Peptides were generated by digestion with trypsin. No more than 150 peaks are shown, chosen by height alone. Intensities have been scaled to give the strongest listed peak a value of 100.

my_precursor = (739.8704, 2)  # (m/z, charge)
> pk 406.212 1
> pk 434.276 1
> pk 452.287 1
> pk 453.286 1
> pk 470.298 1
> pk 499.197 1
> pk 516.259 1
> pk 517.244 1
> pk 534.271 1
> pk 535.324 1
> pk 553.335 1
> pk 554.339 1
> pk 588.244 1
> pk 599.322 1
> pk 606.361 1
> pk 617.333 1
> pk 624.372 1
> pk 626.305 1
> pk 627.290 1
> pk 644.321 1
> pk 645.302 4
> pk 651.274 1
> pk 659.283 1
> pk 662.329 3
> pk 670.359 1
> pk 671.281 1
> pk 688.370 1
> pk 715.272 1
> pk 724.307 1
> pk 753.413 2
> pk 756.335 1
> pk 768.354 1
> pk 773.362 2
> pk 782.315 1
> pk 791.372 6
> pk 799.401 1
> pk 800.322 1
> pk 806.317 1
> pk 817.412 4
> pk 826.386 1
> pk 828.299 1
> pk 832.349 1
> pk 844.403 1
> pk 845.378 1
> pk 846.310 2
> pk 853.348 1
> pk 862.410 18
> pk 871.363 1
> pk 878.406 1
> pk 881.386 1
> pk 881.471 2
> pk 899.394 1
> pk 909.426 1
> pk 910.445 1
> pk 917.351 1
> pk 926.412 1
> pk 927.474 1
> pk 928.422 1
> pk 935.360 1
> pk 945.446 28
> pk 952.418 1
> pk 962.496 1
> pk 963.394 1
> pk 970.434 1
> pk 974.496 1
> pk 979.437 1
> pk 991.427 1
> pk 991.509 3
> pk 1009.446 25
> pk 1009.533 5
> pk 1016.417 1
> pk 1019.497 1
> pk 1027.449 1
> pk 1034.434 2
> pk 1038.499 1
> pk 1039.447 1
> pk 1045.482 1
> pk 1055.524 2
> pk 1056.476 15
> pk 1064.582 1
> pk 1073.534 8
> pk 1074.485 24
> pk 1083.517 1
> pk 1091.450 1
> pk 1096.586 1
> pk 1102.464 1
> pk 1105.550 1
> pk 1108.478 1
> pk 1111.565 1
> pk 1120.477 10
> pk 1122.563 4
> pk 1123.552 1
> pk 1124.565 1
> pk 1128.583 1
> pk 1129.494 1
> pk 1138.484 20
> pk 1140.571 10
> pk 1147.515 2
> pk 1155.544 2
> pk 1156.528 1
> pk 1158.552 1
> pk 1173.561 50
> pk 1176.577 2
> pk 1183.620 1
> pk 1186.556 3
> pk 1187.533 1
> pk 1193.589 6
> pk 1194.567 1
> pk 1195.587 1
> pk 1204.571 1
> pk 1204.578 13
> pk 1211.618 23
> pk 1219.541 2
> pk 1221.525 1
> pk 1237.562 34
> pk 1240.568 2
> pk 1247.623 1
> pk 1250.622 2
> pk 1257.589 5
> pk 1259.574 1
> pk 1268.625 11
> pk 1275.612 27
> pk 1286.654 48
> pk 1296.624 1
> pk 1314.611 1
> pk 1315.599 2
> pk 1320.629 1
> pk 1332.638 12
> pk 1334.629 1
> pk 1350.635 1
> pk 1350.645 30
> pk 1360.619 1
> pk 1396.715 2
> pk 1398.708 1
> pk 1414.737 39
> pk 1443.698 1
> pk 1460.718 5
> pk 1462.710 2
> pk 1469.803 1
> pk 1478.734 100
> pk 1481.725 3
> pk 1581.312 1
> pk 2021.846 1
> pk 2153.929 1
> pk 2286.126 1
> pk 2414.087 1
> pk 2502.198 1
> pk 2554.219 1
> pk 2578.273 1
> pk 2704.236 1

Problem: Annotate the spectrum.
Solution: y4 = 406.212; y5 +Q = 534.271; y6 +Q = 662.329; y7 +E = 791.372; y8 +A = 862.410; y9 +M[Oxidation] = 1009.446; y10 +E = 1138.484; y11 +V = 1237.562; y12 +L = 1350.645; b4 = 470.298; b5 +M[Oxidation] = 617.333; b6 +A = 688.370; b7 +E = 817.412; b9 +QQ = 1073.534; b10 +M = 1204.578; b11 +A = 1275.612; b12 +G = 1332.638; y5-NH3 = 517.244; y6-NH3 = 645.302; y7-H2O = 773.362; y8-H2O = 844.403; y8-NH3 = 845.378; y9-CH4SO = 945.446; y9-H2O = 991.427; y10-CH4SO = 1074.485; y10-H2O = 1120.477; y11-CH4SO = 1173.561; y11-H2O = 1219.541; b4-H2O = 452.287; b5-CH4SO = 553.335; b5-H2O = 599.322; b6-CH4SO = 624.372; b6-H2O = 670.359; b7-CH4SO = 753.413; b7-H2O = 799.401; b8-CH4SO = 881.471; b8-H2O = 927.474; b9-CH4SO = 1009.533; b9-H2O = 1055.524; b10-CH4SO = 1140.571; b10-H2O = 1186.556; b10-NH3 = 1187.533; b11-CH4SO = 1211.618; b11-H2O = 1257.589; b12-H2O = 1314.611; b12-NH3 = 1315.599; a10 = 1176.577; a11 = 1247.623; precursor = 1478.734; b4-H2O isotope = 453.286; b5-CH4SO isotope = 554.339

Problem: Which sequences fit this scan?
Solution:
* KLVEM[Oxidation]AEQQMAGK - almost certain

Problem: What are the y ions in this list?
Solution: y4, y5, y6, y7, y8, y9, y10, y11 and y12.

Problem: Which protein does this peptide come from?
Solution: Small, acid-soluble spore protein alpha (sspA, Q183C2), residues 58 to 70.